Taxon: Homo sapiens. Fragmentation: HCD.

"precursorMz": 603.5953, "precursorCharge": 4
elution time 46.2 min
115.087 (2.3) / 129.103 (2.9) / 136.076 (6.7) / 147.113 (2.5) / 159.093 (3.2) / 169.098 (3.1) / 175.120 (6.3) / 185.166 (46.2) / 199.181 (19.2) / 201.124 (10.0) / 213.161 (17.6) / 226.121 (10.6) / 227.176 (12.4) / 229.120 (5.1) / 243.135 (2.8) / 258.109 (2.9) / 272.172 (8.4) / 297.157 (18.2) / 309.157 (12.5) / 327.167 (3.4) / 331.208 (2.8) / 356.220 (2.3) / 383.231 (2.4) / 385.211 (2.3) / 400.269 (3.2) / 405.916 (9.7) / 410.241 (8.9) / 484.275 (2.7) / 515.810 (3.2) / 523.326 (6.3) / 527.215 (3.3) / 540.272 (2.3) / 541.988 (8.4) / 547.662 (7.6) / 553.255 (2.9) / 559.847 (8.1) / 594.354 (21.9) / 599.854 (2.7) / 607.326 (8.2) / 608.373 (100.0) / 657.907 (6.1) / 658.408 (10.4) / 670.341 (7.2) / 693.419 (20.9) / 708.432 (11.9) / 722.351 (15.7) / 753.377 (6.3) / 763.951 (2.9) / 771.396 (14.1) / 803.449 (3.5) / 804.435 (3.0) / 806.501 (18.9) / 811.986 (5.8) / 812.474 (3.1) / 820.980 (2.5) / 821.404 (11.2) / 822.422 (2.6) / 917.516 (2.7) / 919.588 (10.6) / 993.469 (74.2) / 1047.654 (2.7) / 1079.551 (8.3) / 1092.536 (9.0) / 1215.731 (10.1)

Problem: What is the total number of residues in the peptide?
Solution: Number of residues: 22.

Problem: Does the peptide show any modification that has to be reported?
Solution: No modifications to list.

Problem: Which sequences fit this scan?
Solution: LLEQGETPQTVPAQILVGHKPR
Confidence: very strong, 99%

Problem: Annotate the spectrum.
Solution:
int PA	169.10
y1	175.12
int LV-CO	185.17
a2	199.18
int TV	201.12
int LV	213.16
int PQ	226.12
b2	227.18
int LE	243.14
int EQ	258.11
y2	272.17
int PAQ	297.16
int TPQ-H2O	309.16
int TPQ	327.17
b3	356.22
y3	400.27
y11^3	405.92
int PAQI	410.24
b4	484.28
y9-NH3^2	515.81
int PAQIL	523.33
y15^3	547.66
y10^2	559.85
y5	594.35
y11-NH3^2	599.85
y11^2	608.37
y12^2	657.91
b6	670.34
y6	693.42
y13^2	708.43
b7-H2O	753.38
y14-NH3^2	763.95
b7	771.40
y7	806.50
y15-H2O^2	811.99
y15-NH3^2	812.47
y15^2	820.98
y8	919.59
y9	1047.65
b10-H2O	1079.55
y11	1215.73

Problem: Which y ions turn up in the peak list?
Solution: y1, y2, y3, y5, y6, y7, y8, y9, y10, y11, y12, y13 and y15.

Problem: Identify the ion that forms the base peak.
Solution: m/z 608.373 is identified as y11^2, representing the last 11 residues (PAQILVGHKPR), charge 2+.